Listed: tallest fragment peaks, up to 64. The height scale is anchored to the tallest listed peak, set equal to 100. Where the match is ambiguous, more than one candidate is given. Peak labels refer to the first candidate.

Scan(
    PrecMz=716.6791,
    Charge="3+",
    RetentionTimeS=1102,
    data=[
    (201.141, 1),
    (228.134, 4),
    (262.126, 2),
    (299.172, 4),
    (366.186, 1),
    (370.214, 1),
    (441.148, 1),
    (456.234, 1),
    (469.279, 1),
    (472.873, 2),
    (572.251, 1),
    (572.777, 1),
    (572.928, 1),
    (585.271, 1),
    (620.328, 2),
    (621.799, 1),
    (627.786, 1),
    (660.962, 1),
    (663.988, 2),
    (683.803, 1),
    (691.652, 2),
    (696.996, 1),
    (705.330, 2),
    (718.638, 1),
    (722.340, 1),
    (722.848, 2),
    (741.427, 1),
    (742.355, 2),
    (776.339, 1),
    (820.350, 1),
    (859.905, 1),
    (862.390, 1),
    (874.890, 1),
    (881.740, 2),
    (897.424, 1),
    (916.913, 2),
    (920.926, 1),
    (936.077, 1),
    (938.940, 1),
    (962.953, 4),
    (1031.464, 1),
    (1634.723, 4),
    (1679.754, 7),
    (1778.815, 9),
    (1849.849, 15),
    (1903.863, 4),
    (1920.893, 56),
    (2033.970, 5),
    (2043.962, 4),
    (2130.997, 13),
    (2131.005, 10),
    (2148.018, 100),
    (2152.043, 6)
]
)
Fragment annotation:
y6+ 620.33
y15+ 1679.75
y16+ 1778.82
y17+ 1849.85
y18+ 1920.89
y19+ 2033.97
b2+ 228.13
b3+ 299.17
b4+ 370.21
b5+ 469.28
y7-NH3++ 366.19
y17-NH3++ 916.91
y18-NH3+ 1903.86
precursor+ 2148.02
Candidates:
1) NIAAVDATLENLHQVDTTGK + a calcium ion in place of two protons (+37.947 Da) (site open) (40%)
Neutral mass: 2147.015 Da

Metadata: Material from Akkermansia muciniphila ATCC BAA-835 was analysed. Experimental condition: strain: ATCC BAA-835; treatment: monoculture; medium: BHI base medium; material: cell pellet; time: 24 h. Cleaved with trypsin. What were the spectra measured on? timsTOF Pro.